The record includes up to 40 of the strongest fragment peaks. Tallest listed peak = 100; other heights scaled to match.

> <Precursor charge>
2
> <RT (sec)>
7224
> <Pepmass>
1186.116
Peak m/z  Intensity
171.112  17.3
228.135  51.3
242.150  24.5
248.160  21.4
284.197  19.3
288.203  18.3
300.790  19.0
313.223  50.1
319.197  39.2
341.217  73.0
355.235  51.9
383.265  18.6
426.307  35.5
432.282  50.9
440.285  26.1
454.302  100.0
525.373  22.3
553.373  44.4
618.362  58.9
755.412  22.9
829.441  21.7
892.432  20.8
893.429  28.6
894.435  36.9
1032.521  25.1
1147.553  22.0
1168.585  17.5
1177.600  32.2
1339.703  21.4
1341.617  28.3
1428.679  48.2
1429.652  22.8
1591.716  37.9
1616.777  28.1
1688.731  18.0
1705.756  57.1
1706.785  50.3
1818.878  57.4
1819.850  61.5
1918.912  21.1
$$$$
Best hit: VAGLLVLNYSH(cam)DYNHWLATK
Probability correct: 90%
Molecular formula: C110H163N29O30
Theoretical neutral mass: 2370.2121 Da
Matched intensity: 78%
Backbone bonds with an ion: 16 of 19
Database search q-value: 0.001
Protein: Carbamoyl-phosphate synthase [ammonia], mitochondrial (Cps1, P07756)
Residues: 128-147
Protein's organism: Rattus norvegicus
Fragment matches:
171.11,b2
228.14,b3
242.15,int AGL
248.16,y2
284.20,int GLL
313.22,a4
319.20,y3
341.22,b4
355.24,int AGLL
383.27,int GLLV
426.31,a5
432.28,y4
440.29,int LVLN
454.30,b5
525.37,a6
553.37,b6
618.36,y5
755.41,y6
1032.52,y8
1147.55,y9
1177.60,precursor-NH3²⁺
1339.70,b12
1341.62,y10
1428.68,y11
1591.72,y12
1616.78,b14
1688.73,y13-NH3
1705.76,y13
1818.88,y14

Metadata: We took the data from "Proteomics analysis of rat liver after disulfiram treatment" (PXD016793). Species of origin: Rattus norvegicus. The sample: strain: Sprague-Dawley; material: liver; treatment: disulfiram; dose: 100 mg/kg body weight; medium: standard diet; time: 12 weeks. The digestion used trypsin. Note that the data were acquired on Q Exactive with HCD fragmentation.